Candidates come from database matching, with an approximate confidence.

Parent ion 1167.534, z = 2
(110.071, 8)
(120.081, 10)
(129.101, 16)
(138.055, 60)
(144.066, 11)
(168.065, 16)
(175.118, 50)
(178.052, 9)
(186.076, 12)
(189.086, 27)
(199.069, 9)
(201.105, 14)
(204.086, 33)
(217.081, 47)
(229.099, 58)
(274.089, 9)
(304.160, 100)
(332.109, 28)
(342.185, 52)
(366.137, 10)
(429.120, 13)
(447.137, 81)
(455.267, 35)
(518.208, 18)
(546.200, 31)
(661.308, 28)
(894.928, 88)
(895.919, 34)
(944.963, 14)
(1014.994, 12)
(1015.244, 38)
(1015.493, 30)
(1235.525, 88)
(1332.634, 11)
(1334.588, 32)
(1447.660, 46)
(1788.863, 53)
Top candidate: DTDDVPMILVGNKC[+57.0215]DLEDER [99%]
Elemental formula: C95H156N26O38S2
Matched intensity: 73%
Bonds covered: 10 of 19
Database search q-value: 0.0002
From protein: Ras-related protein Rap-1b (Rap1b, Q99JI6)
Position in protein: 105-124
Organism: Mus musculus
Fragment annotation:
ion	m/z
y(1)	175.118
a(2)	189.086
b(2)-H2O	199.069
PM-CO internal	201.105
b(2)	217.081
PM internal	229.099
y(2)	304.160
b(3)	332.109
PMI internal	342.185
b(4)-H2O	429.120
b(4)	447.137
PMIL internal	455.267
a(5)	518.208
b(5)	546.200
y(5)	661.308
y(15)++	894.928
y(10)	1235.525
y(11)	1334.588
y(12)	1447.660
y(15)	1788.863

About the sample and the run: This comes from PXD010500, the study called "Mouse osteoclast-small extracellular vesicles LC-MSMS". The specimen is from Mus musculus. The sample: strain: RAW264.7; material: small extracellular vesicles from maturing osteoclasts; treatment: RANKL 100 ng/mL and M-CSF 10 ng/mL; medium: alpha-MEM with 10% FBS; extract: 100,000 g pellet, tryptic digest. Enzyme: trypsin. Measurements were performed with Q Exactive as the instrument.